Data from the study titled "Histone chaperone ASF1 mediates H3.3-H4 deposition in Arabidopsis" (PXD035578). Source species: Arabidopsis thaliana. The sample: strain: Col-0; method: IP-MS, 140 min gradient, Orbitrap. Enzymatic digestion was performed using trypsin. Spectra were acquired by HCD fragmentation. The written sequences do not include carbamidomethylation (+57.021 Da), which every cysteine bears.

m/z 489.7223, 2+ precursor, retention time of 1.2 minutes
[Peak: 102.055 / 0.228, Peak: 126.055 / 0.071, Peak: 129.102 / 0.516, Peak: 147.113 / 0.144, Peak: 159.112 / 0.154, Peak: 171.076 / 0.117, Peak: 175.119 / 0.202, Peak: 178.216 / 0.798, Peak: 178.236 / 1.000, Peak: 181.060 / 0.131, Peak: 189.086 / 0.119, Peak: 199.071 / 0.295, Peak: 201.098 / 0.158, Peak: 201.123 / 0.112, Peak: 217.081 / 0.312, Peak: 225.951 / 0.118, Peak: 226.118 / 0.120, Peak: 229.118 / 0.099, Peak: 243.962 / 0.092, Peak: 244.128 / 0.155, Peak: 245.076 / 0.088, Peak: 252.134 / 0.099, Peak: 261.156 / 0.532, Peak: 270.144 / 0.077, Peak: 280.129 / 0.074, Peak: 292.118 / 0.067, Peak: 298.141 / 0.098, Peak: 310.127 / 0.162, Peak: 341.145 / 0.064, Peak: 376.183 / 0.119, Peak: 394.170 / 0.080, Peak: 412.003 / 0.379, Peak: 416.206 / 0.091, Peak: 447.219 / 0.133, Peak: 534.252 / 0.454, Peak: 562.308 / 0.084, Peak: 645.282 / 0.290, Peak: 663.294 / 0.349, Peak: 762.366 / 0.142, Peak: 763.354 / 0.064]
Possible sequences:
  ESVESADNK 0.99
Mods: none; Elemental formula: C38H63N11O19; Calculated monoisotopic mass: 977.4302 Da; Precursor error: -0.1 ppm; Matched intensity: 49%; Bond coverage: 7 of 8
Annotated peaks:
  102.06 a1
  129.10 y1-H2O
  147.11 y1
  189.09 a2
  199.07 b2-H2O
  201.12 int VE-CO
  217.08 b2
  229.12 int VE
  244.13 y2-NH3
  261.16 y2
  298.14 b3-H2O
  376.18 y3
  447.22 y4
  534.25 y5
  645.28 y6-H2O
  663.29 y6
  762.37 y7